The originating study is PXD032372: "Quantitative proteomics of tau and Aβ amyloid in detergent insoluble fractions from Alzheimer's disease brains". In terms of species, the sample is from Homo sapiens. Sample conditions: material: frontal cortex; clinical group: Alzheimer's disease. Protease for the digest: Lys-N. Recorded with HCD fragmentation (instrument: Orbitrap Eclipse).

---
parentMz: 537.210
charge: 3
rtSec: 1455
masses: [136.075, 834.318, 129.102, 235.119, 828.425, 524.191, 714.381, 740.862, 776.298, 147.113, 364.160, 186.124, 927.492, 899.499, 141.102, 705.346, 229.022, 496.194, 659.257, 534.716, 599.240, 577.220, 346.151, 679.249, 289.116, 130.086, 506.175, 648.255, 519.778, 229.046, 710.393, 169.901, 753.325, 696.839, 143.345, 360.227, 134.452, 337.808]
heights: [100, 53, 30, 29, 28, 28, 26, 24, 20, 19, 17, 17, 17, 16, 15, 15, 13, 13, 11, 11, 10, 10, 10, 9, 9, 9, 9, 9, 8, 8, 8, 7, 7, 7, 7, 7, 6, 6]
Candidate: [Carbamidomethyl]-KC[Carbamidomethyl]C[Carbamidomethyl]AAADPHEC[Carbamidomethyl]YA
Match probability: 65%
Competing matches: K[Carbamidomethyl]C[Carbamidomethyl]C[Carbamidomethyl]AAADPHEC[Carbamidomethyl]YA, probability 25%
Source protein: Albumin (ALB, P02768) | Species: Homo sapiens | Precursor neutral mass: 1608.608 Da
Annotation, taking the likeliest candidate: 136.08 is imm(Y) | 834.32 is b7 | 235.12 is internal PH | 524.19 is internal PHEC[Carbamidomethyl] | 776.30 is y6 | 364.16 is internal PHE | 186.12 is b1 | 534.72 is b9++ | 599.24 is b10++ | 577.22 is b4 | 346.15 is b2 | 679.25 is y5 | 289.12 is b4++ | 506.18 is b3 | 648.26 is b5